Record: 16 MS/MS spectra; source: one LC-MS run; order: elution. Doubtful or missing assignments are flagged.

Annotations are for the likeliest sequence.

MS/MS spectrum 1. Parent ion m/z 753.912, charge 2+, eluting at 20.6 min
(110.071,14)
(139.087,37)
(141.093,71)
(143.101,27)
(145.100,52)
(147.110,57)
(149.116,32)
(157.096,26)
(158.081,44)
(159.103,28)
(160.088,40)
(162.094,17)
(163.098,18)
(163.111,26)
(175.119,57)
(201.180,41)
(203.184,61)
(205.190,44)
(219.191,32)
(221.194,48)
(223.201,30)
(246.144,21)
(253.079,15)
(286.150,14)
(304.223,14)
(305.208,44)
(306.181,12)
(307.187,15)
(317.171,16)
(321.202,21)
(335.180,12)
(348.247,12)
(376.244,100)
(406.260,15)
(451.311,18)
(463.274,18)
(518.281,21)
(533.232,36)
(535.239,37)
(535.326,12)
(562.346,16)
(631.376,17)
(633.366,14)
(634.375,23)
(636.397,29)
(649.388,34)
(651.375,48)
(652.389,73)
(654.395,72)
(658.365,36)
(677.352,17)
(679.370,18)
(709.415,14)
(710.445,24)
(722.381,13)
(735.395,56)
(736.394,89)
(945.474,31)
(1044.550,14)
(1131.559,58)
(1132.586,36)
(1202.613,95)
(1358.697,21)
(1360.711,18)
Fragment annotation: 376.24: b1, 1131.56: y11, 175.12: y1, 658.37: y6, 649.39: b4, 945.47: y9, 463.27: b2, 631.38: b4-H2O, 562.35: b3, 1044.55: y10, 286.15: y2-NH3
Call: (itraq8)-ASVSAEGQVAQR
Match probability: 0.99
Close rivals: none found
Elemental formula: C55[13C]7H107N20[15N]O22
Calculated monoisotopic mass: 1505.8105 Da

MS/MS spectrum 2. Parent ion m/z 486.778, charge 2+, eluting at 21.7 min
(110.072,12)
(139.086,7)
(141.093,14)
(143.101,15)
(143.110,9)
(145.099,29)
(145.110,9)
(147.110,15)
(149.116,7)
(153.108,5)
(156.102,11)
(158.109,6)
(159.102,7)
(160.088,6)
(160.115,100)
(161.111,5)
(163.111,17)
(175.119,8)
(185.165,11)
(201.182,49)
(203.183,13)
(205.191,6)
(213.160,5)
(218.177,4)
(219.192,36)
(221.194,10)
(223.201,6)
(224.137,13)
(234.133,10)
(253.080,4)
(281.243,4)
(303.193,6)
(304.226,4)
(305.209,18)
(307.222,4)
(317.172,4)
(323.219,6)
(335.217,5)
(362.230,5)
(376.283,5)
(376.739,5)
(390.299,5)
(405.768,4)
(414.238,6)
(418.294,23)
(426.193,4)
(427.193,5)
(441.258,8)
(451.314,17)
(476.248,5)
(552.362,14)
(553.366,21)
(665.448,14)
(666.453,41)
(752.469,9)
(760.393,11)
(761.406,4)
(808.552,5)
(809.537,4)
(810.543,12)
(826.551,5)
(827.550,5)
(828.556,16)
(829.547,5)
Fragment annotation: 185.17: a2, 760.39: y7, 175.12: y1, 213.16: b2, 476.25: y4
Call: IVNAVVSDR
Match probability: 0.25
Close rivals: none found

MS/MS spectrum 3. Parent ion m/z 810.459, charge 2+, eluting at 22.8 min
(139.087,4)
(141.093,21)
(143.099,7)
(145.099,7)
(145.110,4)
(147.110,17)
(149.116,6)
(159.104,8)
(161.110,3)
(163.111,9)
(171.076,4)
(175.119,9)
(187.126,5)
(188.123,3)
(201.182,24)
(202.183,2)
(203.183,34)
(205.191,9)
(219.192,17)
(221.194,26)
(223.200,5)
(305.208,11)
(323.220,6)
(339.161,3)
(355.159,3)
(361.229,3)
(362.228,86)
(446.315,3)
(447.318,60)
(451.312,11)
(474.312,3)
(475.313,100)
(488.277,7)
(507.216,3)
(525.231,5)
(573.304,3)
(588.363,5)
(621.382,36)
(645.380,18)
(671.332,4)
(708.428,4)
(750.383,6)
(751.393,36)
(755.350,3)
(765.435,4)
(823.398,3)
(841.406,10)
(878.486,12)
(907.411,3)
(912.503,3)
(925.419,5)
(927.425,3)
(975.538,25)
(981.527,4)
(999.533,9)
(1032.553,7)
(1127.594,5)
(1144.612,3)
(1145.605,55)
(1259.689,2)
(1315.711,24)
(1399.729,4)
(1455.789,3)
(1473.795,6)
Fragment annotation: 475.31: b2, 362.23: b1, 447.32: a2, 1145.61: y9, 621.38: y3, 975.54: y7, 645.38: b4, 878.49: y6, 305.21: cleaved tag, 451.31: y1, 999.53: b8, 488.28: y7 2+, 1032.55: y8, 588.36: b3, 1127.59: y9-H2O, 708.43: y4, 765.44: y5, 171.08: internal-P(ox)G, 981.53: b8-H2O, 573.30: y9 2+, 355.16: internal-PP(ox)GS, 912.50: b7
Call: (itraq8)-GLP(ox)GPP(ox)GSP(ox)GK(itraq8)
Match probability: 0.75
Close rivals: none found

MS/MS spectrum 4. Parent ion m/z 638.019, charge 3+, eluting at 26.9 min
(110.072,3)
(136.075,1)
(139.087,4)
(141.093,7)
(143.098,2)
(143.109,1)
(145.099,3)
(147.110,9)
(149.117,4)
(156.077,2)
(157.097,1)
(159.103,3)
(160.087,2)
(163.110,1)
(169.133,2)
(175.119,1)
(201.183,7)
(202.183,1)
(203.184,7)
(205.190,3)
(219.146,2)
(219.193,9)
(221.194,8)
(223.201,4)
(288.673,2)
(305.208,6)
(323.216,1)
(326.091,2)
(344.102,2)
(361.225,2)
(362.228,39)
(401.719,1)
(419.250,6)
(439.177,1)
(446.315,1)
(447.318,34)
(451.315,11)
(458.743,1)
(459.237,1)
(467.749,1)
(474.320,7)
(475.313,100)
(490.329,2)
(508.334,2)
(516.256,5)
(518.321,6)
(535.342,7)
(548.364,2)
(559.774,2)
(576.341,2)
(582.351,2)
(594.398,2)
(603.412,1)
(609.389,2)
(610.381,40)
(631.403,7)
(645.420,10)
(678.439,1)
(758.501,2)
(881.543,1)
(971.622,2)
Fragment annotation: 451.32: y1, 516.26: b6 2+, 559.77: b7 2+, 288.67: b2 2+, 576.34: b2, 582.35: y2, 458.74: b5 2+, 881.54: y5, 401.72: b4 2+
Call: (itraq8)-RDPENN(deam)SIVMK(itraq8)
Match probability: 0.45
Close rivals: (itraq8)-RDPEN(deam)NSIVMK(itraq8) 0.25
The doubt is over which residue is modified.

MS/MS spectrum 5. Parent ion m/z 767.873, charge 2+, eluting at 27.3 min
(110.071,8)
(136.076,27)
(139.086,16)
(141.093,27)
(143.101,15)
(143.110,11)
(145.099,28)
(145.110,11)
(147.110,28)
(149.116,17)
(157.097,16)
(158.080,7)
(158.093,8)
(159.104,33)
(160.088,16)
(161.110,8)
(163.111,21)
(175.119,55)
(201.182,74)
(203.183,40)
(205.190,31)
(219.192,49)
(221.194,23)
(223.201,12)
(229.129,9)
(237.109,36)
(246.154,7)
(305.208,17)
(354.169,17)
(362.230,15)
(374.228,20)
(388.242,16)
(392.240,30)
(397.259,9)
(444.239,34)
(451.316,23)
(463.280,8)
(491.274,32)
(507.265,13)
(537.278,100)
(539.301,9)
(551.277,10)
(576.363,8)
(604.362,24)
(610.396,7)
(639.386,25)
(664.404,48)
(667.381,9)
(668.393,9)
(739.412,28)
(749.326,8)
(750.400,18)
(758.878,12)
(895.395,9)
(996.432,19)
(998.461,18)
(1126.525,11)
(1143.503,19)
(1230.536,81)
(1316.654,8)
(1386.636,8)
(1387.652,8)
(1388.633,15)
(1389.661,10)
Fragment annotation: 537.28: y5, 175.12: y1, 392.24: b1, 136.08: imm(Y), 1143.50: y10, 996.43: y9, 998.46: b6, 758.88: prec-H2O 2+, 1126.53: b8, 895.40: y8, 229.13: y2-NH3, 539.30: b2, 158.09: y1-NH3, 749.33: y7-NH3, 246.15: y2
Call: (itraq8)-SFTENDAGYAR
Match probability: 0.99
Close rivals: none found
Elemental formula: C59[13C]7H99N18[15N]O23
Calculated monoisotopic mass: 1533.7366 Da

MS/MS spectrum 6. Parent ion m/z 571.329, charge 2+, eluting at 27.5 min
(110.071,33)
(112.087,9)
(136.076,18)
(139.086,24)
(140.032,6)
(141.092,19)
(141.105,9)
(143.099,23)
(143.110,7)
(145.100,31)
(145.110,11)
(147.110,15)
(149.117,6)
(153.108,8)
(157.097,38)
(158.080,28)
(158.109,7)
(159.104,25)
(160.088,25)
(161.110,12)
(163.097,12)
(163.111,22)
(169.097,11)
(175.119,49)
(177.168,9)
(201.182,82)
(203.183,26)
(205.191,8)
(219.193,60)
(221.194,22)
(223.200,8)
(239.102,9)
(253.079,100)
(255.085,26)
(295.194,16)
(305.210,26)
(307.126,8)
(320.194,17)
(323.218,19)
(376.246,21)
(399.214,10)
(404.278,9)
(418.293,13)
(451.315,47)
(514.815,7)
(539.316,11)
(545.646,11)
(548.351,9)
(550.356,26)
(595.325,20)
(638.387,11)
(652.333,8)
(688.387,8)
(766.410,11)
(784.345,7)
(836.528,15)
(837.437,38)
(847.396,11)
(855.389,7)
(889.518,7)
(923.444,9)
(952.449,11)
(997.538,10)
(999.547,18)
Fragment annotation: no ion series assigned
Call: no peptide assigned

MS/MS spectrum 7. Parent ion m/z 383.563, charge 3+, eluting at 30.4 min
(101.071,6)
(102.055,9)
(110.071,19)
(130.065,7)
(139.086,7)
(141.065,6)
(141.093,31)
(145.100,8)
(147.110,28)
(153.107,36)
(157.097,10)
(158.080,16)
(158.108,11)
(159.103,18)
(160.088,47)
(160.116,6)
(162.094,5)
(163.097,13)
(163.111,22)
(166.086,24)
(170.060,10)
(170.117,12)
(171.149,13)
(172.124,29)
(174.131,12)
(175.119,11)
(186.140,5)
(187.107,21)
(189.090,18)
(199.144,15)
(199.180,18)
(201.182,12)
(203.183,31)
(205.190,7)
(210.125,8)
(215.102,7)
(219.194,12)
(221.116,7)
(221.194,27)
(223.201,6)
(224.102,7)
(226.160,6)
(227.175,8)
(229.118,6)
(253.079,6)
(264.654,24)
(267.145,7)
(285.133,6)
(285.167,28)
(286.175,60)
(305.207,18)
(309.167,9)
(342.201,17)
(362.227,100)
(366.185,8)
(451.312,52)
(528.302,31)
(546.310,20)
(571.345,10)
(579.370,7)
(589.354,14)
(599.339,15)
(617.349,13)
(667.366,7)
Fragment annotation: no ion series assigned
Call: none found

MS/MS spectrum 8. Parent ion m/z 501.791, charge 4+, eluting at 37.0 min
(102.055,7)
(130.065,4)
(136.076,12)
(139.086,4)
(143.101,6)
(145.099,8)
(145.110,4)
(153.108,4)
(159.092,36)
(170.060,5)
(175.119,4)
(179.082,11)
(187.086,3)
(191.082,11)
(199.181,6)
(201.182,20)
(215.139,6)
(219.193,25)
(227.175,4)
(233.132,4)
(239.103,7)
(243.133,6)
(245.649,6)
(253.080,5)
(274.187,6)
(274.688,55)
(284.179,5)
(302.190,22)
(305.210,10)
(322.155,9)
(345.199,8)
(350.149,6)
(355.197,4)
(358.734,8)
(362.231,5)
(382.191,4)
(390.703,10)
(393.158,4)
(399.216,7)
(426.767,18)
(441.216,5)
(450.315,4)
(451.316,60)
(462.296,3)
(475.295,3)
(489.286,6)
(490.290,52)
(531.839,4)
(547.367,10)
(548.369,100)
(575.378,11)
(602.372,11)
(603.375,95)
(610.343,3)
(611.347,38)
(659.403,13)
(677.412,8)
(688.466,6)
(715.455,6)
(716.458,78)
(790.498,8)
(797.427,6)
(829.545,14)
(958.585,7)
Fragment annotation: no ion series assigned
Call: no confident match

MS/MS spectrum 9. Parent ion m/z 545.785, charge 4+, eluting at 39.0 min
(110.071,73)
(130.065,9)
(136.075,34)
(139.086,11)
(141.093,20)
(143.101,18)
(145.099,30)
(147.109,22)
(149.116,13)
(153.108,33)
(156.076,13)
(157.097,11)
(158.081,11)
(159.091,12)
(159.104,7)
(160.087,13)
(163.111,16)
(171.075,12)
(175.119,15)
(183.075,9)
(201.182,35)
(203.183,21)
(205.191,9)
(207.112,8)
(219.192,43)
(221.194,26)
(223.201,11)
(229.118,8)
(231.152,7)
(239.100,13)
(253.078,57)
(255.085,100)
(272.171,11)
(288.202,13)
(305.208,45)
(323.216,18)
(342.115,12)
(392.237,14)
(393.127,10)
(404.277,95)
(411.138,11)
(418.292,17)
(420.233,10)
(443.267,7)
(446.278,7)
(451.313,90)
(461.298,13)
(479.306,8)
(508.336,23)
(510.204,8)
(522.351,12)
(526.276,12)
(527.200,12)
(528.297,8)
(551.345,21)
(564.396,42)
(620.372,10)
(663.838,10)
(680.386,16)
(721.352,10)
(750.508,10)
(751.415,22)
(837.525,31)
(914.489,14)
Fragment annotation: 404.28: b1, 451.31: y1, 110.07: imm(H), 136.08: imm(Y), 508.34: y2, 751.42: y5, 551.35: b2, 680.39: y4, 914.49: y6, 526.28: y7 2+, 663.84: y10 2+, 721.35: y11 2+, 620.37: b3-H2O
Call: (itraq8)-VFSTDAGFHYAGDGK(itraq8)
Match probability: 0.99
Close rivals: none found
Elemental formula: C85[13C]14H146N24[15N]2O29
Calculated monoisotopic mass: 2179.1159 Da

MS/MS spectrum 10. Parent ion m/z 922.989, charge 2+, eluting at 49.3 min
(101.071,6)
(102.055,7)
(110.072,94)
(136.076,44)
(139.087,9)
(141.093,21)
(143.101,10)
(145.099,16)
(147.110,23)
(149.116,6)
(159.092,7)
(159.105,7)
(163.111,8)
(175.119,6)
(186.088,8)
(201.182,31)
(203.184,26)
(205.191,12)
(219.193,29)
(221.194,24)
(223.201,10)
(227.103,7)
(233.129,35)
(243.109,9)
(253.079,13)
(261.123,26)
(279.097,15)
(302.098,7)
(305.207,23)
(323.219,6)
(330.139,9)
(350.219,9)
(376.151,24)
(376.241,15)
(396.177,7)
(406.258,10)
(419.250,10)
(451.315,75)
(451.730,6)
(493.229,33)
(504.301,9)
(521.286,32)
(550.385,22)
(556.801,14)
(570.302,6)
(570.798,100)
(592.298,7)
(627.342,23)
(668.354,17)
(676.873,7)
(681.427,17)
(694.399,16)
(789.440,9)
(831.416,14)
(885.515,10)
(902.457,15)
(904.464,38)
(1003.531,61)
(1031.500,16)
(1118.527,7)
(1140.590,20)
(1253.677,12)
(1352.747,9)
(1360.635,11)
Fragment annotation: 570.80: b8 2+, 110.07: imm(H), 1003.53: b7, 136.08: imm(Y), 904.46: b6, 493.23: y4, 376.15: internal-PYD, 627.34: b9 2+, 1140.59: b8, 668.35: b10-NH3 2+, 1253.68: b9, 350.22: internal-VHL, 789.44: b5, 504.30: b2, 1352.75: b10, 396.18: y3, 592.30: y5, 676.87: b10 2+, 101.07: imm(Q)
Call: (itraq8)-AQGLDDVHLVPYDV
Match probability: 0.99
Close rivals: none found
Elemental formula: C76[13C]7H129N20[15N]O26
Calculated monoisotopic mass: 1843.9623 Da

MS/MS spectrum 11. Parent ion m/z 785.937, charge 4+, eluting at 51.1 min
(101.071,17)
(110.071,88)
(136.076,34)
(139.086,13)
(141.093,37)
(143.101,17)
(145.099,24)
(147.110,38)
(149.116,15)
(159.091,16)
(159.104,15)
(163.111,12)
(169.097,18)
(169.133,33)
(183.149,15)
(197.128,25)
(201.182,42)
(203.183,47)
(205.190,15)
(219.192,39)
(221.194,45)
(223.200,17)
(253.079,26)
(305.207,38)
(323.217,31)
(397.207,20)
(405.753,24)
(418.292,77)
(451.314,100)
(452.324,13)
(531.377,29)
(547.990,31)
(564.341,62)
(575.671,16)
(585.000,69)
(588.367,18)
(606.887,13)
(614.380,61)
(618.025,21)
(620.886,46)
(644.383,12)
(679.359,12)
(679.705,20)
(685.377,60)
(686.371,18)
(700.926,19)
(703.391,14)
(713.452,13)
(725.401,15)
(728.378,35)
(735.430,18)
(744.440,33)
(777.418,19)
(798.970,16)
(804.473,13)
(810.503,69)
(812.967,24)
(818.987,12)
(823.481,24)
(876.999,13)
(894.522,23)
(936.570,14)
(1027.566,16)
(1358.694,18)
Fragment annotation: 451.31: y1, 110.07: imm(H), 418.29: b1, 585.00: b13 3+, 810.50: y4, 614.38: y2, 685.38: b16 3+, 136.08: imm(Y), 169.13: internal-PV-CO, 744.44: b11 2+, 531.38: b2, 197.13: internal-PV, 405.75: y4 2+, 812.97: b12 2+, 618.03: b14 3+, 700.93: b10 2+, 777.42: b18 3+, 735.43: b11-H2O 2+, 101.07: imm(Q), 1027.57: b16 2+, 877.00: b13 2+, 713.45: y3, 644.38: b9 2+
Call: (itraq8)-LLVSADRDILSHQVSDFEPVYK(itraq8) via the M+1 peak
Match probability: 0.99
Close rivals: none found
Elemental formula: C128[13C]14H227N35[15N]2O42
Calculated monoisotopic mass: 3138.7175 Da

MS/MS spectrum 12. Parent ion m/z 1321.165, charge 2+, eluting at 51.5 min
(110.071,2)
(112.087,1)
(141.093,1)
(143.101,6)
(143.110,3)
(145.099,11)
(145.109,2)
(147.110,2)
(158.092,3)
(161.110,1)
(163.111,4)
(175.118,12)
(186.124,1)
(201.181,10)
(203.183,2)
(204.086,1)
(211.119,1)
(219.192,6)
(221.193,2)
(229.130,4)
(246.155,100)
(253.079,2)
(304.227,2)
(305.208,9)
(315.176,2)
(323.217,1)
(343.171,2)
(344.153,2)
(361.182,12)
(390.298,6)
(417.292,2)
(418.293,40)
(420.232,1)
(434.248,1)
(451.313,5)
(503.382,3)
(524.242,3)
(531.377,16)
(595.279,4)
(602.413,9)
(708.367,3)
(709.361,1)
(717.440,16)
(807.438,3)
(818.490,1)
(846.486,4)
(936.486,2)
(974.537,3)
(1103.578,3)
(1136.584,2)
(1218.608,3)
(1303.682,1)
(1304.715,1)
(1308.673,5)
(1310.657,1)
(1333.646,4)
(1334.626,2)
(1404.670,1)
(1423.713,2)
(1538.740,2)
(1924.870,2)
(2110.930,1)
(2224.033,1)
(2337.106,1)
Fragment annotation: 246.16: y2, 418.29: b1, 531.38: b2, 717.44: b4, 175.12: y1, 361.18: y3, 602.41: b3, 390.30: a1, 1308.67: y12, 595.28: y5, 1333.65: b9, 229.13: y2-NH3, 846.49: b5, 807.44: y7, 503.38: a2, 158.09: y1-NH3, 708.37: y6, 974.54: b6, 1218.61: b8, 1103.58: b7, 524.24: y4, 344.15: y3-NH3, 1423.71: y13, 936.49: y8, 1136.58: y10, 343.17: y3-H2O, 1538.74: y14, 1924.87: y17, 2110.93: y19, 2224.03: y20, 818.49: a5, 112.09: imm(R-NH3), 1404.67: b10
Call: (itraq8)-LLADEQEDDATSIEVLAYN(deam)AR
Match probability: 0.99
Close rivals: none found
Elemental formula: C106[13C]7H181N28[15N]O43
Calculated monoisotopic mass: 2640.3073 Da

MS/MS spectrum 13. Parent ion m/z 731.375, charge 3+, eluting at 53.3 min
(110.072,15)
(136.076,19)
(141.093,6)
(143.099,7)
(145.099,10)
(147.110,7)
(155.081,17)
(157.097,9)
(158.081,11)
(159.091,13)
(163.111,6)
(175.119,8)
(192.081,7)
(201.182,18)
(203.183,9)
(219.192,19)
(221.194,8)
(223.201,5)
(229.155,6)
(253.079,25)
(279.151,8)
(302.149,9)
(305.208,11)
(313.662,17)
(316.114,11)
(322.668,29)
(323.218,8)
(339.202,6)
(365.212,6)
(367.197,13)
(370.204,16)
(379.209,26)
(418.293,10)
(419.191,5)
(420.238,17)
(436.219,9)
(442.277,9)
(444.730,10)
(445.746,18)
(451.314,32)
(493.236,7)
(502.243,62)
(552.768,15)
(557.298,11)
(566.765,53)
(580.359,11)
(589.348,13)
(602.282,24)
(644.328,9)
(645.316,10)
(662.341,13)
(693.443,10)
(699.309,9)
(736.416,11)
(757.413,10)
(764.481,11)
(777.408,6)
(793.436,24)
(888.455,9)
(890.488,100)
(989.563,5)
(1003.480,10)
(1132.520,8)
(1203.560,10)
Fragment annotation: 890.49: y8, 502.24: b6 2+, 566.77: b7 2+, 322.67: b3 2+, 379.21: b4 2+, 793.44: y7, 602.28: b8 2+, 445.75: y8 2+, 313.66: b3-H2O 2+, 155.08: internal-PG, 420.24: b1, 370.20: b4-H2O 2+, 110.07: imm(H), 589.35: y5, 662.34: internal-PGFFGR, 316.11: internal-DEA, 736.42: y6, 557.30: b2, 757.41: b4, 1203.56: b8, 444.73: b5 2+, 1003.48: b6, 302.15: internal-PGF, 442.28: y4, 644.33: b3, 888.46: b5, 1132.52: b7, 279.15: b2 2+, 493.24: b6-H2O 2+, 229.16: y2, 989.56: y9
Call: (itraq8)-DHSLMDEAVPGFFGRPL
Match probability: 0.99
Close rivals: none found
Elemental formula: C92[13C]7H150N25[15N]O28S
Calculated monoisotopic mass: 2191.1039 Da

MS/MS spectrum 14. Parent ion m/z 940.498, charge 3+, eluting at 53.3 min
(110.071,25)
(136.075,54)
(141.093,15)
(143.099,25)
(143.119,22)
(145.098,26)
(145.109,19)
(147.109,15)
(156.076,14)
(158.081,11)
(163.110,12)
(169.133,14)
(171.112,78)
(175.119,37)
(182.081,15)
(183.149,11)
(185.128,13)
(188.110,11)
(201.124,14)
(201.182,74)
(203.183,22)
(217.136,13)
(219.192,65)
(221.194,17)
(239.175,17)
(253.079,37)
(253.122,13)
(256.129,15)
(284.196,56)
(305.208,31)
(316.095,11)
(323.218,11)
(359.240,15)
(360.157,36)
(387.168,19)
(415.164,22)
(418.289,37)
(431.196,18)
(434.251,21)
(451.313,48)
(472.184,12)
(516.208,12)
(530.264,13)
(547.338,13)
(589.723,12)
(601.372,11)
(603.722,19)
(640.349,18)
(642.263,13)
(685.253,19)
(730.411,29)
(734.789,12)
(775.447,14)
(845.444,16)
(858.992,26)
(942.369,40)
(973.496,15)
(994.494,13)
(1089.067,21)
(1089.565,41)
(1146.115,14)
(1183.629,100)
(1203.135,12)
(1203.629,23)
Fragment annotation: 1183.63: y10, 171.11: b2, 284.20: b3, 1089.57: y16 2+ M+1, 175.12: y1, 360.16: internal-LMD, 730.41: y6, 858.99: y12 2+, 1203.63: y18 2+ M+1, 143.12: a2, 1089.07: y16 2+, 431.20: internal-ALMD, 845.44: y7, 973.50: y8, 359.24: y3, 530.26: b5, 1203.14: y18 2+, 601.37: y5
Call: VALMDISEEDTK(itraq8)PIQDELEAIR
Match probability: 0.99
Close rivals: none found
Elemental formula: C114[13C]7H203N30[15N]O43S
Calculated monoisotopic mass: 2818.4577 Da

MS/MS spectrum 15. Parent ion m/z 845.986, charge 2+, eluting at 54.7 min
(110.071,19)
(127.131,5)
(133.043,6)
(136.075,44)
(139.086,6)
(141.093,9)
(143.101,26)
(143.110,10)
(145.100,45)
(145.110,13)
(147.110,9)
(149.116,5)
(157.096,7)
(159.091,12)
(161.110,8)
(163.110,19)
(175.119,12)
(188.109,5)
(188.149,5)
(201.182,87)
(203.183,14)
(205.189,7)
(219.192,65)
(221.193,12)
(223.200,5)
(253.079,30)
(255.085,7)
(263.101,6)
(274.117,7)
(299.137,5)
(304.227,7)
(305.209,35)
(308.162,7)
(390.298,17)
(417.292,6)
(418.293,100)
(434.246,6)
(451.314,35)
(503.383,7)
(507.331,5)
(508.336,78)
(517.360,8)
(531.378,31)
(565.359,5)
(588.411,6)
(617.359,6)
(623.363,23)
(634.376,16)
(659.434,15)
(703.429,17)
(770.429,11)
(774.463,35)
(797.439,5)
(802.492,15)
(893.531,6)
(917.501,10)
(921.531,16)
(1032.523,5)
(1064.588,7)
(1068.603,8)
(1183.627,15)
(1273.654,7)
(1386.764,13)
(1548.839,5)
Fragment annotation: 418.29: b1, 508.34: y2, 451.31: y1, 774.46: b4, 305.21: cleaved tag, 531.38: b2, 623.36: y3, 390.30: a1, 921.53: b5, 659.43: b3, 1183.63: b7, 770.43: y4, 917.50: y5, 1068.60: b6, 503.38: a2, 1273.65: y8, 893.53: a5, 1032.52: y6
Call: (itraq8)-LLQN(deam)FFN(deam)GK(itraq8)
Match probability: 0.99
Close rivals: none found
Elemental formula: C65[13C]14H123N17[15N]2O21
Calculated monoisotopic mass: 1689.9551 Da

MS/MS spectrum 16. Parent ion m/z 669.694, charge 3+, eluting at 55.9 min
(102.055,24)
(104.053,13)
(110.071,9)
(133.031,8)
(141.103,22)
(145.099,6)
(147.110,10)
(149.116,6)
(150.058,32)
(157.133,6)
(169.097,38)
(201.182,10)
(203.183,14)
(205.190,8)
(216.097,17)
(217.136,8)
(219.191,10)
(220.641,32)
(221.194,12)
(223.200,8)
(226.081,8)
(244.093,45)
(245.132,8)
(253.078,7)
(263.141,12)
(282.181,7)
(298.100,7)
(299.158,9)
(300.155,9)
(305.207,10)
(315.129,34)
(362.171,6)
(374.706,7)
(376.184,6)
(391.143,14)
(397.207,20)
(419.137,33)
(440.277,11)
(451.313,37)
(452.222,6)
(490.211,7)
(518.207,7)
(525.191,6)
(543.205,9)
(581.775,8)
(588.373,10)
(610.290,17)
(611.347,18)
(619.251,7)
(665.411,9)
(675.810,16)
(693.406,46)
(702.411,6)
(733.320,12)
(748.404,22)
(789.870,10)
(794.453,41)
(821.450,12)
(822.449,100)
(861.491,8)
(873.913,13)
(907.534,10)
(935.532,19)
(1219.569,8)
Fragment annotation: 244.09: b2, 451.31: y1, 315.13: b3, 102.06: imm(E), 748.40: y3, 611.35: y2, 216.10: a2, 104.05: imm(M), 110.07: imm(H), 861.49: y4, 226.08: b2-H2O, 374.71: y3 2+, 298.10: b3-NH3, 362.17: internal-FDV, 376.18: internal-LFD
Call: NEALMLFDVLIHC(cam)K(itraq8)
Match probability: 0.85
Close rivals: none found
Elemental formula: C83[13C]7H147N22[15N]O24S2
Calculated monoisotopic mass: 2006.0636 Da

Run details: The sample comes from Penaeus vannamei. The digesting enzyme was trypsin. Source instrument: Q Exactive HF.